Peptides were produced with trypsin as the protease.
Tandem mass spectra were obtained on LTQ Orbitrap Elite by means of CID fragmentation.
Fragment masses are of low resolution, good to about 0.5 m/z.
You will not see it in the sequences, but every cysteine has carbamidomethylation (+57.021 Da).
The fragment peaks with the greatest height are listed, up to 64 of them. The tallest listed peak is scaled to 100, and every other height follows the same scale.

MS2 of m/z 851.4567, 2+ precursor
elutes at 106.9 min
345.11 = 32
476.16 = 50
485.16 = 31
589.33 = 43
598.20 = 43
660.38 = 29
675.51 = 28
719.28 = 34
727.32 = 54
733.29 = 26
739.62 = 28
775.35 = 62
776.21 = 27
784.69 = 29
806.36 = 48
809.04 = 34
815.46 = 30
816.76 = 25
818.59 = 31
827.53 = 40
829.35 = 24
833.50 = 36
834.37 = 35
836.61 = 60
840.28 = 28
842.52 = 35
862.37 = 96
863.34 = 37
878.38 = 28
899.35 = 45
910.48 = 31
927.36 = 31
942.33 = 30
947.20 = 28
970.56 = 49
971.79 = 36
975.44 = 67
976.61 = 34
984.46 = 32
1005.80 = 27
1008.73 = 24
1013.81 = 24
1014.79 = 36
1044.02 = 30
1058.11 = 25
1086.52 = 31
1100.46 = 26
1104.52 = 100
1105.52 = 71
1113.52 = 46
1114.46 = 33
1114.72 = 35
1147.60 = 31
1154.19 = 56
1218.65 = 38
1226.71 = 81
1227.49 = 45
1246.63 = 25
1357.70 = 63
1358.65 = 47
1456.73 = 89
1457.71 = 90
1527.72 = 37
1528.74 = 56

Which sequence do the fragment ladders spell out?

Since the precursor at m/z 851.4567 has charge 2+, its neutral mass is 1700.899 Da.

Series: y; read from: C-terminus; start: water plus a proton (19.018):
y? 345.11: +326.09 = possibly Y + Y
y? 476.16: +131.05 = M
y? 589.33: +113.17 = L/I
y? 660.38: +71.05 = A
y? 775.35: +114.97 = D
y? 862.37: +87.02 = S
y? 975.44: +113.07 = L/I
y? 1104.52: +129.08 = E
Step from the final y ion to the whole peptide (MH+): 597.39 = a gap of unknown composition

In the b series, reading runs from the N-terminus and begins at a proton (1.007):
b? 485.16: +484.15 = a gap of unknown composition
b? 598.20: +113.04 = L/I
b? 727.32: +129.12 = E
b? 840.28: +112.96 = L/I
b? 927.36: +87.08 = S
b? 1113.52: +186.16 = a gap that fits W, or A + D, or E + G, or S + V (order open)
b? 1226.71: +113.19 = L/I
b? 1357.70: +130.99 = M
b? 1456.73: +99.03 = V
b? 1527.72: +70.99 = A
Between the last b ion and the whole peptide (MH+ - H2O): 156.18 = R

From these steps alone: [484.15]LELSDALMVAR. Any L could be I.

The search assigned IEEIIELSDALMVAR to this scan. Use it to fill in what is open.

Gap 484.15 -> IEEI (484.253)
Peptide mass: 1700.902 Da (calculated).

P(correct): 0.99
Fragment annotation: 1104.52 = y10, 862.37 = y8, 1457.71 = b13 isotope, 1456.73 = b13, 1226.71 = b11, 1105.52 = y10 isotope, 975.44 = y9, 1357.70 = b12, 775.35 = y7, 727.32 = b6, 476.16 = y4, 1358.65 = b12 isotope, 1113.52 = b10, 589.33 = y5, 598.20 = b5, 1527.72 = b14, 863.34 = y8 isotope, 842.52 = precursor-H2O++, 976.61 = y9 isotope, 1114.46 = b10 isotope, 345.11 = y3, 485.16 = b4, 927.36 = b8, 660.38 = y6, 840.28 = b7, 776.21 = y7 isotope